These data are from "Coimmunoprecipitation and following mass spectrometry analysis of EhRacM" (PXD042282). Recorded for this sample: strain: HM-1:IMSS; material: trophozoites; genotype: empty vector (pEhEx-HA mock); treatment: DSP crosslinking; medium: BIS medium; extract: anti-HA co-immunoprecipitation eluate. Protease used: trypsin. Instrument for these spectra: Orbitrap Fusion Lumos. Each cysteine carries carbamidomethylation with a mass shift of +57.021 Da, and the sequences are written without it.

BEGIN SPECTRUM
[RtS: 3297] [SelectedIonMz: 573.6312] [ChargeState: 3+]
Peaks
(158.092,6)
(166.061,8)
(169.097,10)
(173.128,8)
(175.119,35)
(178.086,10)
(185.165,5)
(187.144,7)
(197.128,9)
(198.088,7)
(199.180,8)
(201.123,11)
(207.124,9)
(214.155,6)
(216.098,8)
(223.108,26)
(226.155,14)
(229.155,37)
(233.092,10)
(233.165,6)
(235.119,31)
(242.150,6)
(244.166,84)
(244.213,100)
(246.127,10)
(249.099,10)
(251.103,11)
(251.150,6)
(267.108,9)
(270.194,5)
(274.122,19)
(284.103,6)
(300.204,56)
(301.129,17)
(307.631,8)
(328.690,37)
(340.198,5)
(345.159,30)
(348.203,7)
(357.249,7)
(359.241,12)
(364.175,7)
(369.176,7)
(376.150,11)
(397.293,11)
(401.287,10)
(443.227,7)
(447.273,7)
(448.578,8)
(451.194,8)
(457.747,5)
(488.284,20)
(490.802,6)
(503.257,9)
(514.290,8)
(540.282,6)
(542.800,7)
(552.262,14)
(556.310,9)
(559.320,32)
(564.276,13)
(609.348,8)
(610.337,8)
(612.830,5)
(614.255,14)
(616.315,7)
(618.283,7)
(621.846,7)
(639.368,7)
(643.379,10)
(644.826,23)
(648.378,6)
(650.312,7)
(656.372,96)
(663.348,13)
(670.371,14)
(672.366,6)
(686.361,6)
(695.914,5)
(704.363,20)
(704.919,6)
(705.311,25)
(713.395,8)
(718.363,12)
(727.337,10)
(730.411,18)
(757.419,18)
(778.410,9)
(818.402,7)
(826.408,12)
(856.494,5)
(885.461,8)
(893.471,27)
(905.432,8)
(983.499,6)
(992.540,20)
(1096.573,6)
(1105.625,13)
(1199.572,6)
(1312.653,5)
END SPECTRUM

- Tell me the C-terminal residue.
  K = lysine.

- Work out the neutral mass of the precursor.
  Subtract 1.00728 from the m/z and multiply the result by 3: 1717.872 Da.

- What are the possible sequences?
  1) YSEPHLVYSASQIPK (prob. 99%)

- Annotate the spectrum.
  223.11 (a2), 226.16 (y2-H2O), 233.09 (b2-H2O), 244.17 (y2), 251.10 (b2), 307.63 (b5²⁺), 348.20 (PHL internal), 357.25 (y3), 364.18 (b6²⁺), 447.27 (PHLV internal), 451.19 (SEPH internal), 610.34 (PHLVY internal), 614.26 (b5), 621.85 (y11²⁺), 643.38 (y6), 670.37 (y12²⁺), 727.34 (b6), 730.41 (y7), 778.41 (y14²⁺), 826.41 (b7), 893.47 (y8), 992.54 (y9), 1105.63 (y10)

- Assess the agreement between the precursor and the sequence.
  The calculated m/z is 573.6298, so the error is +2.5 ppm.